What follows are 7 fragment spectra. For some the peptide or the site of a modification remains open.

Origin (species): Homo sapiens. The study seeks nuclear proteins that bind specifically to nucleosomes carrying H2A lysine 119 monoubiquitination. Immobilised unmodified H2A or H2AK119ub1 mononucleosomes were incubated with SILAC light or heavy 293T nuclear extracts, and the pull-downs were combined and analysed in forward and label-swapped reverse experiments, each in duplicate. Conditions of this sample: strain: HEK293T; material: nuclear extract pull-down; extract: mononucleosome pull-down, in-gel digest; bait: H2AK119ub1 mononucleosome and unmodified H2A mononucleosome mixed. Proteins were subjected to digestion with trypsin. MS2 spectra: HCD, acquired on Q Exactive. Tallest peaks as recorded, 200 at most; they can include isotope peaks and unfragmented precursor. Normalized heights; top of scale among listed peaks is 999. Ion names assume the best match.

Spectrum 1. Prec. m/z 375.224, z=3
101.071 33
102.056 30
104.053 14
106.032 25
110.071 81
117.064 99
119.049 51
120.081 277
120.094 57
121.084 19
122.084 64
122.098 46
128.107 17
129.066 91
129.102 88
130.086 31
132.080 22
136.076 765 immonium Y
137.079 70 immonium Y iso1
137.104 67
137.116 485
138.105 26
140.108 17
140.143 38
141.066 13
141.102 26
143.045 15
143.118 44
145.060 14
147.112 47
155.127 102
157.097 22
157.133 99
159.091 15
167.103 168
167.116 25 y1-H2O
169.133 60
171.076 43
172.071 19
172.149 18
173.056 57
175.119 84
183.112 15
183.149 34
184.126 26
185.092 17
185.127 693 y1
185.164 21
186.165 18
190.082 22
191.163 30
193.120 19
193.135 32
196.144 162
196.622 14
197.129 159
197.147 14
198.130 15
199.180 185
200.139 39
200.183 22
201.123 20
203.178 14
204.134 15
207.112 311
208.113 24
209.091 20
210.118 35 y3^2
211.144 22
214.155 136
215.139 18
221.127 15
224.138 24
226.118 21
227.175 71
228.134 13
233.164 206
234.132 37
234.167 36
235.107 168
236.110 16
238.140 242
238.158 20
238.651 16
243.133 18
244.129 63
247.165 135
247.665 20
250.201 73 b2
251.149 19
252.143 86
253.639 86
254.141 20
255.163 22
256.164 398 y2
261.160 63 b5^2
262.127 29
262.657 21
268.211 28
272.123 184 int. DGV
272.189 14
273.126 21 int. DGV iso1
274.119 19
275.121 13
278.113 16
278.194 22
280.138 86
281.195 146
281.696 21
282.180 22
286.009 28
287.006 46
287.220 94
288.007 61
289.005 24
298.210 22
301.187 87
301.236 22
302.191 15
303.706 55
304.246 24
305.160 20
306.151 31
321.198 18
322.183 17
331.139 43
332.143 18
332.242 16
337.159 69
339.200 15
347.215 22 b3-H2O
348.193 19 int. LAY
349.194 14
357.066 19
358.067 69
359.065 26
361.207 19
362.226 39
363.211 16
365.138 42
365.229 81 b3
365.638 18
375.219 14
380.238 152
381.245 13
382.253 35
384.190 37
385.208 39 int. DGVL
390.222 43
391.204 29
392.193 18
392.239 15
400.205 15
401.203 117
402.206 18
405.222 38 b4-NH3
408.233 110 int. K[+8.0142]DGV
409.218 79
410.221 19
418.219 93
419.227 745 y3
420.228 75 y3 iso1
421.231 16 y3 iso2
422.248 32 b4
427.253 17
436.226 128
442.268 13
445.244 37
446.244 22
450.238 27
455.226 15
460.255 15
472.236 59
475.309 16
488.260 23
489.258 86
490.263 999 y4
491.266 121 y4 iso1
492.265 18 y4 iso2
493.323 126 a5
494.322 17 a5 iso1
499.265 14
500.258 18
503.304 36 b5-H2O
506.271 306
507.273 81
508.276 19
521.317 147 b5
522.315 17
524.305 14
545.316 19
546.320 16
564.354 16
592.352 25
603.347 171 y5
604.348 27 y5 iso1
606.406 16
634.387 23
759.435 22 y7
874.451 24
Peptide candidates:
1. LK[+8.0142]DGVLAYAR[+10.0083] - very strong
Explained intensity: 38% | Observed mass: 1122.650 Da

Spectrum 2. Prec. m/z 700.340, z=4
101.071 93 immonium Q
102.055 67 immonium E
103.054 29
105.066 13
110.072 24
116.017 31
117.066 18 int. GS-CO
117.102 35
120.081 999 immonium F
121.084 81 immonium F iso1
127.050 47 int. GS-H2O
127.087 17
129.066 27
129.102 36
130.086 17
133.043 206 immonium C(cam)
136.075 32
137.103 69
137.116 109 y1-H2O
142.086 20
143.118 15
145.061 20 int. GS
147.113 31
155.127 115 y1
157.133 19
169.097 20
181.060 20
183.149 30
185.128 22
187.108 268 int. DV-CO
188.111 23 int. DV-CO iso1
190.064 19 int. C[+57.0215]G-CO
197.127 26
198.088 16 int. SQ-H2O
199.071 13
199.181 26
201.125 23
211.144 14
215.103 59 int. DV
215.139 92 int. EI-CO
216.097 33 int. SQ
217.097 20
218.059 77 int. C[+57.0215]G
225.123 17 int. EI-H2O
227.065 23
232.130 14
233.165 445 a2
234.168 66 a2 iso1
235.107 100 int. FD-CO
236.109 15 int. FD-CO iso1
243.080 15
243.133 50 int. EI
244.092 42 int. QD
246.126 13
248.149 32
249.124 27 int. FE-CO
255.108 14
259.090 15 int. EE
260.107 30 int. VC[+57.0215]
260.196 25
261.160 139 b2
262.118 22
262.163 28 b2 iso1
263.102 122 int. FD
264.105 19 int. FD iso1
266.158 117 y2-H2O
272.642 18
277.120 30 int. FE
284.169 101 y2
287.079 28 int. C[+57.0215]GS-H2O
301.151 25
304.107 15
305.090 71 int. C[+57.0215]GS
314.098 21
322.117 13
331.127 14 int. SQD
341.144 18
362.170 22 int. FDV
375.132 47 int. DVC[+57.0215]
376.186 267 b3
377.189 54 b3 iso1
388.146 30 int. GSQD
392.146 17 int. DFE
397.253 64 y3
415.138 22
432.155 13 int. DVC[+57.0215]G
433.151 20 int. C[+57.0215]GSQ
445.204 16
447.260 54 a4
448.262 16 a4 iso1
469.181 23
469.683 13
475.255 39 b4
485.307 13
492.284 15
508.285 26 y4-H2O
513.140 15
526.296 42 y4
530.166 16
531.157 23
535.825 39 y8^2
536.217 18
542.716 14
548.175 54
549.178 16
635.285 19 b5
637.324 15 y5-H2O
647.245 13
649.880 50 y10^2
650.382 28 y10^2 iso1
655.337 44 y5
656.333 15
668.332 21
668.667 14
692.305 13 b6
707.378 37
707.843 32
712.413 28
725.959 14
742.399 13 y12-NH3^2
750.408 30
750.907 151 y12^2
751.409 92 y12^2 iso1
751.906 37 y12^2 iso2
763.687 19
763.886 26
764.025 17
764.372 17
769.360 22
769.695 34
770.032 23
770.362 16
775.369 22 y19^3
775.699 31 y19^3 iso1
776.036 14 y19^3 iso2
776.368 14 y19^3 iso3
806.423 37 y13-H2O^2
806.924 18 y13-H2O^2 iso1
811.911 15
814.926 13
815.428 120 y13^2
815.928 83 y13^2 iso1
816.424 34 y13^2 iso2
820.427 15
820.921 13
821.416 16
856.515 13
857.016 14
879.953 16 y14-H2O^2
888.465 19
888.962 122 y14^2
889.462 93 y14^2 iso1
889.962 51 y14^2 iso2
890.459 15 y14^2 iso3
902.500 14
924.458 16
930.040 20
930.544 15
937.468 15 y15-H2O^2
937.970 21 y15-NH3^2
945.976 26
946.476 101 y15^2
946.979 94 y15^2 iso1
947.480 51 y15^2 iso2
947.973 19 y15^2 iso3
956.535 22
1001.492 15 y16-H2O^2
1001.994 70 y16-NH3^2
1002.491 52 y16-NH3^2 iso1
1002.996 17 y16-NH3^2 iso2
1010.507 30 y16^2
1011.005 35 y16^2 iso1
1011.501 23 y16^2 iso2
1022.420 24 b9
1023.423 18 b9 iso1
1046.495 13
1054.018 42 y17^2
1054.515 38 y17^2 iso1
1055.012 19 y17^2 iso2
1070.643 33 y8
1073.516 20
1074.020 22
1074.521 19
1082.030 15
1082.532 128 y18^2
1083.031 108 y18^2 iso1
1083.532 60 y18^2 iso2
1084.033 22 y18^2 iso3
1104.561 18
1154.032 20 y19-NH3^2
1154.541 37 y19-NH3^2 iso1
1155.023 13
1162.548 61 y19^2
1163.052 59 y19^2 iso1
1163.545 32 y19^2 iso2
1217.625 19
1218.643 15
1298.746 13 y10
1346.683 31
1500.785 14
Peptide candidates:
1. LFDVC[+57.0215]GSQDFESDLDR[+10.0083]LK[+8.0142]EEIEK[+8.0142] - very strong
Explained intensity: 78% | Observed mass: 2797.331 Da

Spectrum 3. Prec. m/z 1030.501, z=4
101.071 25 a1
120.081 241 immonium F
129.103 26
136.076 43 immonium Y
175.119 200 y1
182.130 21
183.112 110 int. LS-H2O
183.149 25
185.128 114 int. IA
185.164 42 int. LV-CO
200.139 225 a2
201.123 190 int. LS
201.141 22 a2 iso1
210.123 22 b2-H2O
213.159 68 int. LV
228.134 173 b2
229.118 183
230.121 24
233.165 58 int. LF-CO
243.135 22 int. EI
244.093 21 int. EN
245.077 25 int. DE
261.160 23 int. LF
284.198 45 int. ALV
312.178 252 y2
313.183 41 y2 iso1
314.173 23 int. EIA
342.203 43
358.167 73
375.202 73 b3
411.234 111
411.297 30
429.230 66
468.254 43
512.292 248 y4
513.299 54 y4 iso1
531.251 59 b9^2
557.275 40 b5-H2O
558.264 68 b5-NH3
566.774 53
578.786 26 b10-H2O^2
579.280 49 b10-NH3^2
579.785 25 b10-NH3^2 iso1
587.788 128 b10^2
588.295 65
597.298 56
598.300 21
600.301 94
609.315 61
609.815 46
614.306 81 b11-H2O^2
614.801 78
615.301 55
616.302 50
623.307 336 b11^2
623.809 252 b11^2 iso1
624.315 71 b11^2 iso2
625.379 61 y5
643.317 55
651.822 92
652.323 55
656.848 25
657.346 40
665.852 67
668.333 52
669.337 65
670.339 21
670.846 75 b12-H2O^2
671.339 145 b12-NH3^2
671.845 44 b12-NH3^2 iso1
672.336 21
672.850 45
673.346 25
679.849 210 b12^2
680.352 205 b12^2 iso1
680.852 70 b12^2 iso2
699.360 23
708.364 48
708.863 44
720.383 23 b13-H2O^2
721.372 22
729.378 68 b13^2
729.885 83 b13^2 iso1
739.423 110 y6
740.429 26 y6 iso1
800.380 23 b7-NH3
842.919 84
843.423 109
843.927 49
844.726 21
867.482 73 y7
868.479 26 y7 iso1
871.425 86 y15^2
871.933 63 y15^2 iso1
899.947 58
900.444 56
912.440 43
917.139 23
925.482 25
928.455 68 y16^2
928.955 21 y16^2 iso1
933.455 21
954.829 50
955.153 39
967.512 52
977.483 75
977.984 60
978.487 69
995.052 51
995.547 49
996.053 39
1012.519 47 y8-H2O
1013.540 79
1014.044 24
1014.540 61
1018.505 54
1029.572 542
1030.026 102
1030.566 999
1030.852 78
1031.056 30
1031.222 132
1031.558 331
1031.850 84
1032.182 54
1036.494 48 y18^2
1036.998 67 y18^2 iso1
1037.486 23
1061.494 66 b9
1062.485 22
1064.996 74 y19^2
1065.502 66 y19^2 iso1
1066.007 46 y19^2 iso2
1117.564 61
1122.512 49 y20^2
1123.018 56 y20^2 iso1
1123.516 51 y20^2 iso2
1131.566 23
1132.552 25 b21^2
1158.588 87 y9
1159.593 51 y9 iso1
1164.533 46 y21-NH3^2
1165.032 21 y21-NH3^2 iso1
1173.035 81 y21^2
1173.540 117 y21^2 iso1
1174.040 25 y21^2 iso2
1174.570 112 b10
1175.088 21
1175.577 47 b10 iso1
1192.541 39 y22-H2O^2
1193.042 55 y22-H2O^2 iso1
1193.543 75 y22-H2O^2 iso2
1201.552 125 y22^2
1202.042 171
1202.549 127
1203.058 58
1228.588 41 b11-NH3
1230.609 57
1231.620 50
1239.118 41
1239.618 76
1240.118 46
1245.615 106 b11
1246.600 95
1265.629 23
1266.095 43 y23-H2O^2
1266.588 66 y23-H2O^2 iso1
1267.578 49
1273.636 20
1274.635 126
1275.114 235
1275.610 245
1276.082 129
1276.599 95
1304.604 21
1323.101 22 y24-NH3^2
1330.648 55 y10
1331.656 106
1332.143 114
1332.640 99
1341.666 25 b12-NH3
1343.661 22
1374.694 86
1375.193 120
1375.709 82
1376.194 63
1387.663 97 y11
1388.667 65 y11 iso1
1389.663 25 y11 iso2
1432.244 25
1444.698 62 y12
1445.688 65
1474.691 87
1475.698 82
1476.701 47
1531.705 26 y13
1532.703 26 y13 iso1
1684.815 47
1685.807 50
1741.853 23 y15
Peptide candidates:
1. QVFAENKDEIALVLFGTDGTDNPLSGGD[+57.0215]QYQNITVHR - very weak
2. QVFAENKDEIALVLFGTDGTD[+57.0215]NPLSGGDQYQNITVHR - very weak
Observed mass: 4117.975 Da

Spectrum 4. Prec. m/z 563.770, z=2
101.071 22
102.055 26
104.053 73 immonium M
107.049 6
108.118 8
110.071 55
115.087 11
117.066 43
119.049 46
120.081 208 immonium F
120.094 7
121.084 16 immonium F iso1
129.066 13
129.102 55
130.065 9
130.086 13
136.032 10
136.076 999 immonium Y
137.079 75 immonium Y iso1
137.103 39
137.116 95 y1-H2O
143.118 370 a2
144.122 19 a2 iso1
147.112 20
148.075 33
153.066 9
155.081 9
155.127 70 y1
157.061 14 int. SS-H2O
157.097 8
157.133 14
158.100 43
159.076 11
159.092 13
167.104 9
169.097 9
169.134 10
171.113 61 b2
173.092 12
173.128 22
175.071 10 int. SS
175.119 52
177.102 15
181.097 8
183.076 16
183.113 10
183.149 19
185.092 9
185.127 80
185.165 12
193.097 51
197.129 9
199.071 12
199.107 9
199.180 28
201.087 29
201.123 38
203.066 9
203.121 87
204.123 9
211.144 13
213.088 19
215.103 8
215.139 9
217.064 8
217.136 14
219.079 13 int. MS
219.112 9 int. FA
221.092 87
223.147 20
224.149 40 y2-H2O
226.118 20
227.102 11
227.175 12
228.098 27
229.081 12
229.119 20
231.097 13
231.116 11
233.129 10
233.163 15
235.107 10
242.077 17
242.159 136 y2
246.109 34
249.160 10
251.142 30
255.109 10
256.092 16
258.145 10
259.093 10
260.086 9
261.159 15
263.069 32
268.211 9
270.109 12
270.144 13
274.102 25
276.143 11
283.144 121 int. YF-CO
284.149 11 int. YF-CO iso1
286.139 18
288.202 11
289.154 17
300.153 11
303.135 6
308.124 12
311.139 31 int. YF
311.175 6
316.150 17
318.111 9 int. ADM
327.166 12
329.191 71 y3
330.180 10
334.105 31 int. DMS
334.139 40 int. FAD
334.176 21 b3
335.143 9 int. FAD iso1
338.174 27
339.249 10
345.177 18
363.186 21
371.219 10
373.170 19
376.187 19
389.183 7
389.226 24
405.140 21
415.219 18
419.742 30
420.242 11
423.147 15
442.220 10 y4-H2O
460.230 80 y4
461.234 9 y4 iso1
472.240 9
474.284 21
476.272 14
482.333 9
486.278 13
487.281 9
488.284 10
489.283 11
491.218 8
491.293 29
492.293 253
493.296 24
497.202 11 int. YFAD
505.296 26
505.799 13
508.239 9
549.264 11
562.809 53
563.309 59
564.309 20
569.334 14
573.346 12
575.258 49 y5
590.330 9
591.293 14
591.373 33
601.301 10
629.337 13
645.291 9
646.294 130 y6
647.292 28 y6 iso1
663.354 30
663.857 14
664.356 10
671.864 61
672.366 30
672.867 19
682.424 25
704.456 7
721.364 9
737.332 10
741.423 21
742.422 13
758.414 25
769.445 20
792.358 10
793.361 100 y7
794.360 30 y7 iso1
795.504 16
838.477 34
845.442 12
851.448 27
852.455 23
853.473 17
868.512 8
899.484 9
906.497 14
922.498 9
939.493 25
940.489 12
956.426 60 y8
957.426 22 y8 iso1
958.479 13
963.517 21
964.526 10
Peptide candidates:
1. GIYFADMSSK[+8.0142] - very strong
Explained intensity: 48% | Observed mass: 1125.525 Da

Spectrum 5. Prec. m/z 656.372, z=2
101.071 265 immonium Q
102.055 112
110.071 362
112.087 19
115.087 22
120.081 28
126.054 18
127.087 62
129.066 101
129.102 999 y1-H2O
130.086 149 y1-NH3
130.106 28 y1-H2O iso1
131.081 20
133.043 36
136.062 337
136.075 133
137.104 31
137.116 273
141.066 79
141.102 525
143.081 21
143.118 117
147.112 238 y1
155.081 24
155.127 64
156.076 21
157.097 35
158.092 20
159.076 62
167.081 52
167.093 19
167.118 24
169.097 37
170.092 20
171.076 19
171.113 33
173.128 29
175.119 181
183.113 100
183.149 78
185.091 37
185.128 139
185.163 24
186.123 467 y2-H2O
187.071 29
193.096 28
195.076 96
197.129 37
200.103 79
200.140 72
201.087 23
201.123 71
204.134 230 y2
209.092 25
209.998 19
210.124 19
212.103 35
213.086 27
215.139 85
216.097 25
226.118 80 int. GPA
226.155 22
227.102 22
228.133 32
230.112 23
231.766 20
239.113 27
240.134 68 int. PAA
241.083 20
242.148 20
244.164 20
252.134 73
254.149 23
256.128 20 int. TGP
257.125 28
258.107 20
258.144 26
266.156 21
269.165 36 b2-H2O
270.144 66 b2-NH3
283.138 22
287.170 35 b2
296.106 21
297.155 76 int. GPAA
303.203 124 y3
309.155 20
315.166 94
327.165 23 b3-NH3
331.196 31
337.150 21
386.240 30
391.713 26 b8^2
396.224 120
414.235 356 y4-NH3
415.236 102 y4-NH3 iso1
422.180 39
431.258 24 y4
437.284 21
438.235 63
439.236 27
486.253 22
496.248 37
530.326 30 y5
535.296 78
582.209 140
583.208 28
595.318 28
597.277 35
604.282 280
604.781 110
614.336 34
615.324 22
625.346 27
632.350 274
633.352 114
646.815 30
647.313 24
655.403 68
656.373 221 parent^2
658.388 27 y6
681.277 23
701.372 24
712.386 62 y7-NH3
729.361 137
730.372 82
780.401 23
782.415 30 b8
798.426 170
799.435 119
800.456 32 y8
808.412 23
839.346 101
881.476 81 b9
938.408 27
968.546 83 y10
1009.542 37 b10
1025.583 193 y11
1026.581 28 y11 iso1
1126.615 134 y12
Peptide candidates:
1. K[+57.0215]TGPAAAQVQVGK - weak
2. [+57.0215]-KTGPAAAQVQVGK - weak
Observed mass: 1310.729 Da

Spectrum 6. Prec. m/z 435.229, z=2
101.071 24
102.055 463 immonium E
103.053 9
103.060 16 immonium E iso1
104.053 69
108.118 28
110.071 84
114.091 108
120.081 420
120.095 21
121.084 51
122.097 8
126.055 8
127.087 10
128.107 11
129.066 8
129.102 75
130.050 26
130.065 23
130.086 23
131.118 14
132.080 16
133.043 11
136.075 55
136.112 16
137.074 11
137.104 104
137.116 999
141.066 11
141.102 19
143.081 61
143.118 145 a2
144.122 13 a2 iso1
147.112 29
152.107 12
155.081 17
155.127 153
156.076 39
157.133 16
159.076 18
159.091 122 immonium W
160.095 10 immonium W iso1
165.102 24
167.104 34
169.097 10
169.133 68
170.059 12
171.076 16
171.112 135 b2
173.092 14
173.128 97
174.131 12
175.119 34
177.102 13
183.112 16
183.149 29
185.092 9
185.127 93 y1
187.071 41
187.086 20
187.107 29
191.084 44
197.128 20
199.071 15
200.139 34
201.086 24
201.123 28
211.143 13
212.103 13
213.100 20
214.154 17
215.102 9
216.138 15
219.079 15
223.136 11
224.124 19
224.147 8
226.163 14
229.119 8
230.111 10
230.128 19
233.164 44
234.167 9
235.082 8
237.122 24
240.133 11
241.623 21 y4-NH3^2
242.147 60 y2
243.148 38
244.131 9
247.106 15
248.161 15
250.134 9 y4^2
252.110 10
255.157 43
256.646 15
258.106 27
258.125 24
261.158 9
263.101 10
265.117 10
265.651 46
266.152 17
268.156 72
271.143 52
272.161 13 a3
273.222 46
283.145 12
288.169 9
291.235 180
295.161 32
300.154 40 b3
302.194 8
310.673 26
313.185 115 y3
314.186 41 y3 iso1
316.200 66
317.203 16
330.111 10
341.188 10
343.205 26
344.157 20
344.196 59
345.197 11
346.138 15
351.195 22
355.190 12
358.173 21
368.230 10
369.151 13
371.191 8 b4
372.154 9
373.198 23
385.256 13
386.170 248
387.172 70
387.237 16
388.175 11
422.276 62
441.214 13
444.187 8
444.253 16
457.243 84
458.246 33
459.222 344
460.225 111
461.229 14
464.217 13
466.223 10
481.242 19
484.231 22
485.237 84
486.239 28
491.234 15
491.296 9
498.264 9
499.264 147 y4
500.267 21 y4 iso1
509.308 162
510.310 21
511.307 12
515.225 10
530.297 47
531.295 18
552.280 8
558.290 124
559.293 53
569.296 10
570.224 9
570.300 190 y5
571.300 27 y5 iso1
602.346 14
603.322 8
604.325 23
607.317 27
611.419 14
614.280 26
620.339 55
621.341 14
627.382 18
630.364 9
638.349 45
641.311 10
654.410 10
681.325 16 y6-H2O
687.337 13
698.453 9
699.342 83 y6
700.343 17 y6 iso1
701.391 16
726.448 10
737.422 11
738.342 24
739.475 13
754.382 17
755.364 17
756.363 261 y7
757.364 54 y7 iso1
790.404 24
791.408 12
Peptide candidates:
1. LGEAWAGR[+10.0083] - very strong
Explained intensity: 24% | Observed mass: 868.443 Da

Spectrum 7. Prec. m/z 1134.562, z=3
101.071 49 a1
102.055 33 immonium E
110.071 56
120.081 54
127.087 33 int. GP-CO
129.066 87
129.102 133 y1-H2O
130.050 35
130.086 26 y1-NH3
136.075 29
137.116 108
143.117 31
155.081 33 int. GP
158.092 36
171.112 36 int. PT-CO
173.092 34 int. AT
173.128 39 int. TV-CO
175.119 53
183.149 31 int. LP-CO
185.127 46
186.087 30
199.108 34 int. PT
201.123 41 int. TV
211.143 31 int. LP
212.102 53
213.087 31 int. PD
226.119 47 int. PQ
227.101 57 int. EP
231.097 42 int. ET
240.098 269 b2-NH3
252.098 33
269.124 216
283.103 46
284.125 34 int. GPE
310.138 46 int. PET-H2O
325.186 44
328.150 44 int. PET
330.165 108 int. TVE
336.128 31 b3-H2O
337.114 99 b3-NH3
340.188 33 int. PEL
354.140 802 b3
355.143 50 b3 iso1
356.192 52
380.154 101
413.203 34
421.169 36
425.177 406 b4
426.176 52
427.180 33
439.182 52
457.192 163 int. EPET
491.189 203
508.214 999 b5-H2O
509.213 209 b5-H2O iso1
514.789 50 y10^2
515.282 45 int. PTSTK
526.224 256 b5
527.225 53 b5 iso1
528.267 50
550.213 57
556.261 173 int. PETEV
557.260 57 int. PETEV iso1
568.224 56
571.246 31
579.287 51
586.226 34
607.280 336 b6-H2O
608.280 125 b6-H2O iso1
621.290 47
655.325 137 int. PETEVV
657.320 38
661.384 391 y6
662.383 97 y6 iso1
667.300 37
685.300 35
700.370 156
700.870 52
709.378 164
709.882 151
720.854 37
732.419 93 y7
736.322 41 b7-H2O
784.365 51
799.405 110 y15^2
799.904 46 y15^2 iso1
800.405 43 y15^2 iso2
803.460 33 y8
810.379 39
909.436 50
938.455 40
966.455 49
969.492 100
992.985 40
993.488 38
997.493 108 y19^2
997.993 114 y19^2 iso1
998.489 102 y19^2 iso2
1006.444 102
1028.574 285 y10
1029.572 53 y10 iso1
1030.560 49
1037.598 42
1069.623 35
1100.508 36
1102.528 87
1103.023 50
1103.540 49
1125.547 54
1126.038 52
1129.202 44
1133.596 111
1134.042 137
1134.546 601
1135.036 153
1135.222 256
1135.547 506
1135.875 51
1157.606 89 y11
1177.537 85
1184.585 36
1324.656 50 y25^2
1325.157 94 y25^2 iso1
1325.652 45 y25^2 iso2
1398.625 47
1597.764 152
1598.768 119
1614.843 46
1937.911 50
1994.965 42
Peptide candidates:
1. QQD[-18.0106]ATVEPETEVVGPELPDDLEPQAAPTSTKK - weak
Observed mass: 3400.664 Da